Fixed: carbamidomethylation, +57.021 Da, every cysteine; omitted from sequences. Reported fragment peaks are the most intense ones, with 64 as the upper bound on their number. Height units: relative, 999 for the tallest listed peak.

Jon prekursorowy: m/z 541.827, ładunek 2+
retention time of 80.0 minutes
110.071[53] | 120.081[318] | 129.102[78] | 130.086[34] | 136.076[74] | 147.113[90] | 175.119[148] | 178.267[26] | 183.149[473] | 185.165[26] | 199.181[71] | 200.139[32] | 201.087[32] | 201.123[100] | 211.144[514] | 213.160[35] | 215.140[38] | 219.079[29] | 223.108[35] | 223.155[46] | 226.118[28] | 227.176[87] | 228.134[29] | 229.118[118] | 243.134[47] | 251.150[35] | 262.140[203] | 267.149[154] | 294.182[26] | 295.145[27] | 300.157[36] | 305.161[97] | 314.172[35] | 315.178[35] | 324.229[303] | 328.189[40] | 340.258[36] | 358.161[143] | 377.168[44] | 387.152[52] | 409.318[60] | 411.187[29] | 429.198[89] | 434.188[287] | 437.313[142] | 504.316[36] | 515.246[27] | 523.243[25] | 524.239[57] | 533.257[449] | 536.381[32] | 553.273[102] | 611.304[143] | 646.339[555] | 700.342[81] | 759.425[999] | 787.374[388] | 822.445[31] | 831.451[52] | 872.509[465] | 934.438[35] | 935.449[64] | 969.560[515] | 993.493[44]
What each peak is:
mz,ion
147.113,y1+ +K
262.140,y2+ +D
377.168,y3+ +D
434.188,y4+ +G
533.257,y5+ +V
646.339,y6+ +I
759.425,y7+ +I
872.509,y8+ +I
969.560,y9+ +P
211.144,b2+ +LP
324.229,b3+ +I
437.313,b4+ +I
129.102,y1-H2O+
130.086,y1-NH3+
515.246,y5-H2O+
183.149,a2+
409.318,a4+
185.165,int IV-CO
199.181,int II-CO
213.160,int IV
227.176,int II
340.258,int III
387.152,int VGDD
536.381,int PIIIV
Possible identities:
1. LPIIIVGDDK, 0.99
Formula: C50H87N11O15; Theoretical neutral mass: 1081.6383 Da; Explained intensity: 65%; Bond coverage: 9 of 9; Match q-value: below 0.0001; Order not shown by the fragments: none

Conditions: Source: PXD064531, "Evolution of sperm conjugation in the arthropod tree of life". Sample conditions: organism: Cuerna striata; material: spermatostyles (pooled from several males); extract: SDS-PAGE gel slice, in-gel tryptic digest; fraction: gel slice 2. The protein sample was treated with trypsin for digestion. Instrument = Orbitrap Fusion Lumos.